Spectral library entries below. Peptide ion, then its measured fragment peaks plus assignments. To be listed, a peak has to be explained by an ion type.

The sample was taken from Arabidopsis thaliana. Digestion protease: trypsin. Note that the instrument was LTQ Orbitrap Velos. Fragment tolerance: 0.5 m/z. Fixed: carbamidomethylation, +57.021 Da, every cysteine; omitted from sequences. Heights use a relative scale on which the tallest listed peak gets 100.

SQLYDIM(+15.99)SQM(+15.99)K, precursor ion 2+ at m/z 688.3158
> 199.2 (5) <b2-NH3>
> 216.1 (30) <b2>
> 277.2 (6) <y2-NH3>
> 294.1 (10) <y2>
> 329.1 (48) <b3>
> 404.3 (7) <y3-H2O>
> 492.4 (17) <b4>
> 509.2 (55) <y4>
> 510.2 (13) <y4+i>
> 580.9 (53) <y9²⁺>
> 589.2 (25) <b5-H2O>
> 656.4 (100) <y5>
> 657.5 (40) <y5+i>
> 720.5 (14) <b6>
> 769.4 (33) <y6>
> 770.5 (13) <y6+i>
> 867.4 (20) <b7>
> 884.4 (100) <y7>
> 885.5 (39) <y7+i>
> 1047.5 (86) <y8>
> 1048.5 (44) <y8+i>
> 1082.6 (5) <b9>
> 1160.6 (51) <y9>
> 1161.6 (28) <y9+i>
Estimated probability: 0.99

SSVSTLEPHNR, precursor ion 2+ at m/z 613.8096
> 256.1 (5) <b3-H2O>
> 289.2 (6) <y2>
> 343.2 (10) <b4-H2O>
> 361.3 (6) <b4>
> 426.2 (9) <y3>
> 433.9 (8) <y7²⁺>
> 462.3 (7) <b5>
> 477.2 (22) <y8²⁺>
> 523.3 (100) <y4>
> 524.3 (23) <y4+i>
> 604.4 (63) <precursor-H2O²⁺>
> 652.3 (43) <y5>
> 676.4 (4) <a7>
> 686.4 (15) <b7-H2O>
> 704.3 (10) <b7>
> 705.2 (3) <b7+i>
> 765.5 (22) <y6>
> 766.5 (6) <y6+i>
> 848.4 (4) <y7-H2O>
> 866.5 (15) <y7>
> 867.5 (6) <y7+i>
> 935.4 (3) <y8-H2O>
> 938.5 (3) <b9>
> 953.6 (15) <y8>
> 954.7 (5) <y8+i>
Estimated probability: 0.99

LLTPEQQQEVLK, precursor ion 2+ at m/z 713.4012
> 310.2 (4) <b3-H2O>
> 328.2 (9) <b3>
> 359.2 (2) <y3>
> 488.4 (2) <y4>
> 549.9 (100) <y9²⁺>
> 591.5 (35) <y10-H2O²⁺>
> 600.5 (78) <y10²⁺>
> 744.6 (4) <y6>
> 872.5 (5) <y7>
> 938.5 (2) <b8>
> 1001.6 (3) <y8>
> 1098.7 (23) <y9>
> 1148.7 (2) <b10-H2O>
> 1149.6 (2) <b10-NH3>
> 1166.8 (2) <b10>
> 1199.8 (8) <y10>
> 1200.7 (3) <y10+i>
Estimated probability: 0.99